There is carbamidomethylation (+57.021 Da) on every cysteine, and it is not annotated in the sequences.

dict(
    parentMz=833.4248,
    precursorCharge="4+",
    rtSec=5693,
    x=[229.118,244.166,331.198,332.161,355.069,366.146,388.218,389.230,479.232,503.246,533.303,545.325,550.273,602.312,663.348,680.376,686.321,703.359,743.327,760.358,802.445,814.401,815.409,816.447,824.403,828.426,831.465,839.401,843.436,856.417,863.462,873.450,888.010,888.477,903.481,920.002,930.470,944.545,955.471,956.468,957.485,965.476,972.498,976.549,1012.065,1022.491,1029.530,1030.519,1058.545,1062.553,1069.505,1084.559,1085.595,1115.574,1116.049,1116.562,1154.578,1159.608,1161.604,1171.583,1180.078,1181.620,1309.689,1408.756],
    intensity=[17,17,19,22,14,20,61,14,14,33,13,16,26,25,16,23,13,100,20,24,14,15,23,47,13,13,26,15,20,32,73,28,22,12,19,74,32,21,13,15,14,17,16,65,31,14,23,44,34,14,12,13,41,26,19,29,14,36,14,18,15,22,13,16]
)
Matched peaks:
mz,ion
703.36,y7
388.22,y4
816.45,y8
1030.52,y19++
1058.55,y10
503.25,y5
856.42,b8-NH3
873.45,b8
1115.57,y21++
602.31,y6
760.36,b7
743.33,b7-NH3
331.20,y3
1171.58,y22-NH3++
972.50,b9
1180.08,y22++
814.40,y15++
956.47,b18++
955.47,b9-NH3
686.32,b6-NH3
Possible identities:
1. VLNDNFGIVEGLMTTVHAM[Oxidation]TINQLTVDGPSK: 80%
2. VLNDNFGIVEGLM[Oxidation]TTVHAMTINQLTVDGPSK: 5%
Protein's organism: Ectocarpus siliculosus

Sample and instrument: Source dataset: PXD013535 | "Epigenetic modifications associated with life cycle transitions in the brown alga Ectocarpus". The biological material was derived from Ectocarpus siliculosus. Sample conditions: strain: Ec32; material: histones from isolated nuclei; extract: acid-extracted histones, SDS-PAGE gel band, protease digest. Cleaved with trypsin. Peptides were fragmented with HCD and the spectra were recorded on Q Exactive HF-X.